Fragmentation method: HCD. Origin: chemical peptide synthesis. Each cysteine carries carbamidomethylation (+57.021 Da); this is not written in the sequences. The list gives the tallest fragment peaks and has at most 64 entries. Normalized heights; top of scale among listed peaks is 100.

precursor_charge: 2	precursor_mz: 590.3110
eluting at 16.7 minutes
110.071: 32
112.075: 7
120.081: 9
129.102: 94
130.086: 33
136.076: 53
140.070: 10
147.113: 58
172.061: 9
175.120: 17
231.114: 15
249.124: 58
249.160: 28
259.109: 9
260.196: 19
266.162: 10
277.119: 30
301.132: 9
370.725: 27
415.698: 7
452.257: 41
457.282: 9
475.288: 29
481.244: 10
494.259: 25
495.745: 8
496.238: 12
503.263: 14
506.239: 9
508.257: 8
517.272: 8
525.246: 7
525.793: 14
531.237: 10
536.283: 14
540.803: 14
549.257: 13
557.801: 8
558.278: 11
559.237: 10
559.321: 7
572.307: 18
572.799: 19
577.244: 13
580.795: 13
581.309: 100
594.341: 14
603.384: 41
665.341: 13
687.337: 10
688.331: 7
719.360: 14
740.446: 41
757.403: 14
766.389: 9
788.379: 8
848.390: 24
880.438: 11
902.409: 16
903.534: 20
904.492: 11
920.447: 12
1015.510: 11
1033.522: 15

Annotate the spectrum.
  147.11 y1+
  260.20 y2+
  475.29 y4+
  603.38 y5+
  740.45 y6+
  370.73 y6++
  452.26 y7++
  525.79 y8++
  277.12 b2+
  577.24 b4+
  1033.52 b8+
  129.10 y1-H2O+
  130.09 y1-NH3+
  457.28 y4-H2O+
  517.27 y8-NH3++
  259.11 b2-H2O+
  559.24 b4-H2O+
  687.34 b5-H2O+
  788.38 b6-H2O+
  902.41 b7-H2O+
  1015.51 b8-H2O+
  508.26 b8-H2O++
  249.12 a2+
  581.31 prec-H2O++
  266.16 int HK
  301.13 int YH
  110.07 immonium H
  120.08 immonium F
  136.08 immonium Y

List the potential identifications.
EFYHKTNIK (99%)

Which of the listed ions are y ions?
y1, y2, y4, y5, y6, y7 and y8.